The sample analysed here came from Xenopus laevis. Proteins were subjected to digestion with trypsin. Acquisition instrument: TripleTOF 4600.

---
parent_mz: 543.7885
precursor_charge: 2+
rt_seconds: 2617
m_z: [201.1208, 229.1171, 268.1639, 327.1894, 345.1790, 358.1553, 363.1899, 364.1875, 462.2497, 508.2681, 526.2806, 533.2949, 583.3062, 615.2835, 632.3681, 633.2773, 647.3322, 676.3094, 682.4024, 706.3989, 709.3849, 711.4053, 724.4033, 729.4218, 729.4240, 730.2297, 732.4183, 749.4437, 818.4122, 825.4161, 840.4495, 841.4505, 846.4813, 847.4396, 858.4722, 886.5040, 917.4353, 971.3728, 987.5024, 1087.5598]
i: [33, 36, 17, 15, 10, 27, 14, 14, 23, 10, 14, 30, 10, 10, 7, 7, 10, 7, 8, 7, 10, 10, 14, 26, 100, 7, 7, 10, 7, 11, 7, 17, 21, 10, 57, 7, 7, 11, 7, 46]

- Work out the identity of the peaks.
  - 363.1899: y3 +ESK
- 462.2497: y4 +V
- 533.2949: y5 +A
- 632.3681: y6 +V
- 729.4218: y7 +P
- 858.4722: y8 +E
- 987.5024: y9 +E
- 229.1171: b2 +VE
- 358.1553: b3 +E
- 345.1790: y3-H2O
- 711.4053: y7-H2O
- 840.4495: y8-H2O
- 201.1208: a2

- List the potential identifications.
  VEEPVAVESK
Reliability: 99%
Other contenders: n/a

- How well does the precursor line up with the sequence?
  That is an error of +1.8 ppm, since the calculated m/z is 543.7875.

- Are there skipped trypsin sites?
  None were missed.

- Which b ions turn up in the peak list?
  b2 and b3.

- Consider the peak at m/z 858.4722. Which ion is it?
  The ion observed at m/z 858.4722 is y8. It represents the last 8 residues (EPVAVESK), charge 1+.